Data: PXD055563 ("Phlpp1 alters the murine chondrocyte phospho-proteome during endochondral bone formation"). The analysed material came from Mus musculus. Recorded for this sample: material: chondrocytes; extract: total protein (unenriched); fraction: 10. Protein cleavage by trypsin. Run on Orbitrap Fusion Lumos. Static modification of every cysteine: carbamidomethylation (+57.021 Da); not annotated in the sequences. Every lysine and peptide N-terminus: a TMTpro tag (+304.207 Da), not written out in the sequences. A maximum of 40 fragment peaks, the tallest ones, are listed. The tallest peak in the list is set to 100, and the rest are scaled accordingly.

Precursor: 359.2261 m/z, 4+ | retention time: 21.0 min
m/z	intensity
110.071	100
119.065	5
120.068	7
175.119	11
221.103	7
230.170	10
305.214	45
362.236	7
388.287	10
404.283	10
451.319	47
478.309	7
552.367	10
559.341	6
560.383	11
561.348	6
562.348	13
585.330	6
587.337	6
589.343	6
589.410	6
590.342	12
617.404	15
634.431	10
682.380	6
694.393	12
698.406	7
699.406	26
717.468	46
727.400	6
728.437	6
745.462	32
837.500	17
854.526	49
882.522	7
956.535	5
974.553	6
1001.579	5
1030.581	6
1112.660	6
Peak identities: [(110.07, "H immonium"), (305.21, "tag ion"), (404.28, "b1"), (451.32, "y1"), (552.37, "y2"), (560.38, "b2"), (589.41, "a3"), (617.40, "b3"), (717.47, "a4"), (728.44, "b4-NH3"), (745.46, "b4"), (854.53, "a5"), (882.52, "b5")]
Top hit: VRGQHTK - very high
Mods: only the fixed ones | Molecular formula: C50[13C]14H110N16[15N]4O16 | Mass error: -0.5 ppm | Bonds covered: 6 of 6 | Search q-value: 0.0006 | Measured neutral mass: 1432.875 Da